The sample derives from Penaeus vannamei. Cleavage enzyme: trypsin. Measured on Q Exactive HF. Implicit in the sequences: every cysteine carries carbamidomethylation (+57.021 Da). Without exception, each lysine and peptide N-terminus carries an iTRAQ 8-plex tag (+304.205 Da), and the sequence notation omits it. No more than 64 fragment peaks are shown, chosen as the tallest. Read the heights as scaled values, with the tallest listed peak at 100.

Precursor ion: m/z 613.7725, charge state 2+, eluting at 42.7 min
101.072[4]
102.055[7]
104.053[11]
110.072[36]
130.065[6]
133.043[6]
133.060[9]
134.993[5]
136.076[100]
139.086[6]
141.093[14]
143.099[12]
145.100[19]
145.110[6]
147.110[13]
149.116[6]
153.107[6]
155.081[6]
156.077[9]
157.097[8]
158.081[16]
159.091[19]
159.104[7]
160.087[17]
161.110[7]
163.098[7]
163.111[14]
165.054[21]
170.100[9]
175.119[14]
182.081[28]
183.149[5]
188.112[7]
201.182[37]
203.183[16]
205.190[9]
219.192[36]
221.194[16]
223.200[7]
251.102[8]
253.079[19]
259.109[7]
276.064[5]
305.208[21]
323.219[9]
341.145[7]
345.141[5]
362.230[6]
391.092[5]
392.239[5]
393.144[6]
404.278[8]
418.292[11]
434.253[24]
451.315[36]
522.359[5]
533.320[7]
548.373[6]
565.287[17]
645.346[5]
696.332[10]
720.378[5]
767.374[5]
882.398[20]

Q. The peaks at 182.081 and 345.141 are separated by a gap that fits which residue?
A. The residue mass of tyrosine (Y) is 163.063, which matches the gap of 163.060.

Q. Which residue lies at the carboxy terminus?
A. Y = tyrosine.

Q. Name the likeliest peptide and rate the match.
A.
1) EMMADYY (98%)

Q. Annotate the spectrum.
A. 182.08: y1+ | 345.14: y2+ | 434.25: b1+ | 565.29: b2+ | 696.33: b3+ | 767.37: b4+ | 882.40: b5+ | 102.06: imm. E | 104.05: imm. M | 136.08: imm. Y

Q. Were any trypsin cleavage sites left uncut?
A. None were missed.

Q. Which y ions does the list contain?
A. y1 and y2.

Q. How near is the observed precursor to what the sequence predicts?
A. From the calculated m/z, 613.7724, an error of +0.2 ppm follows.

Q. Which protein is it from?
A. Putative cytochrome B5 (C7M84_003424, A0A423TN72), residues 18 to 24.